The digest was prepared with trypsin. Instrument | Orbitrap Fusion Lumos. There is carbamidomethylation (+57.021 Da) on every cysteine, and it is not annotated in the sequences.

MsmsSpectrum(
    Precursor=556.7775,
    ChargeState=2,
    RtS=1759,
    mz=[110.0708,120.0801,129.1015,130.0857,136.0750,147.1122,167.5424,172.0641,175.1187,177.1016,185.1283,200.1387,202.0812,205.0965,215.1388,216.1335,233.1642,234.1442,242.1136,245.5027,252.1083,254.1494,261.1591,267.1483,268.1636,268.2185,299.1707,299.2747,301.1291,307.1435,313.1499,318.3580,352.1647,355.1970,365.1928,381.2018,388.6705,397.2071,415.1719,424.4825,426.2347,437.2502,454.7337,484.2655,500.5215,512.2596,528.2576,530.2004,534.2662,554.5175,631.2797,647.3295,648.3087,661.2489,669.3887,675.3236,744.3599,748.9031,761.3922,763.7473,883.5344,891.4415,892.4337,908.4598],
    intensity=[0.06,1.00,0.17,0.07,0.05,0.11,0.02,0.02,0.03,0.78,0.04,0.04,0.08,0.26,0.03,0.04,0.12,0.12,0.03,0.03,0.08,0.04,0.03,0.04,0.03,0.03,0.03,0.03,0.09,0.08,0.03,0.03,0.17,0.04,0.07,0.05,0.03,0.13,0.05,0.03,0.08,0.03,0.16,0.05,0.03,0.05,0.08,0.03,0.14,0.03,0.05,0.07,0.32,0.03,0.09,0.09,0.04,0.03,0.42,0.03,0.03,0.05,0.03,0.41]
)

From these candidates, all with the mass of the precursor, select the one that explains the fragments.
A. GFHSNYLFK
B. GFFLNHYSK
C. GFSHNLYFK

Option B.

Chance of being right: 0.99
Explained peaks:
  147.1122 y1
  234.1442 y2
  397.2071 y3
  534.2662 y4
  648.3087 y5
  761.3922 y6
  381.2018 y6^2+
  908.4598 y7
  454.7337 y7^2+
  205.0965 b2
  352.1647 b3
  129.1015 y1-H2O
  130.0857 y1-NH3
  216.1335 y2-H2O
  631.2797 y5-NH3
  744.3599 y6-NH3
  891.4415 y7-NH3
  177.1016 a2
  233.1642 internal FL-CO
  252.1083 internal NH
  261.1591 internal FL
  301.1291 internal HY
  365.1928 internal LNH
  415.1719 internal NHY
  512.2596 internal FLNH
  528.2576 internal LNHY
  110.0708 immonium H
  120.0801 immonium F
  136.0750 immonium Y